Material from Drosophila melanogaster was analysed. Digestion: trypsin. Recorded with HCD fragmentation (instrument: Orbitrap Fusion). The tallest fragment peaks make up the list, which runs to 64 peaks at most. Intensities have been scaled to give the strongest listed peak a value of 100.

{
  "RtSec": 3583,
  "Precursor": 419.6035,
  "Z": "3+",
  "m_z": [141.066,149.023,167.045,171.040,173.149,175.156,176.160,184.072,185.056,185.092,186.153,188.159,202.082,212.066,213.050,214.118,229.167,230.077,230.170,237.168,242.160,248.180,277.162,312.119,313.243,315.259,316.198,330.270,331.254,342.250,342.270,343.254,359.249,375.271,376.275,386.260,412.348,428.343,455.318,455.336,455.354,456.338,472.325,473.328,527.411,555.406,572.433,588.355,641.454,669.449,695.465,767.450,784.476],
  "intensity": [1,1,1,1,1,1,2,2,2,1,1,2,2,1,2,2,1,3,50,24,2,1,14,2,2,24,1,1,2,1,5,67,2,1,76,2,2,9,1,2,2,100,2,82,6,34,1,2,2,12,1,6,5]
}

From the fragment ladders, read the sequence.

Charge 3+ and m/z 419.6035 put the neutral mass of the precursor at 1255.789 Da.

y ions read from the C-terminal end; the starting point is water plus a proton (19.018):
y1 376.275: +357.257 = K(+229.16)
y2 473.328: +97.053 = P
y3 588.355: +115.027 = D
From the last y ion to the whole peptide (MH+): 668.44 = an unassigned stretch

b ladder from the N-terminus, baseline proton = 1.007:
b1 343.254: +342.247 = L/I with the terminal +229.16
b2 456.338: +113.084 = L/I
b3 555.406: +99.068 = V
b4 669.449: +114.043 = N
b5 784.476: +115.027 = D
The whole peptide (MH+ - H2O) lies 454.31 above the last b ion, matching tentatively K(+229.16) + P, order unknown

The peptide that matches is [+229.1629]-ILVNDPK[+229.1629], with a calculated mass of 1255.791 Da. These steps cannot tell L from I.

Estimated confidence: confident
Interpreted peaks: 202.082 = int(ND-CO); 214.118 = int(VN); 230.077 = int(ND); 230.170 = tag ion; 237.168 = y2++; 315.259 = a1; 343.254 = b1; 359.249 = y1-NH3; 376.275 = y1; 428.343 = a2; 455.318 = y2-H2O; 456.338 = b2; 473.328 = y2; 527.411 = a3; 555.406 = b3; 588.355 = y3; 641.454 = a4; 669.449 = b4; 767.450 = b5-NH3; 784.476 = b5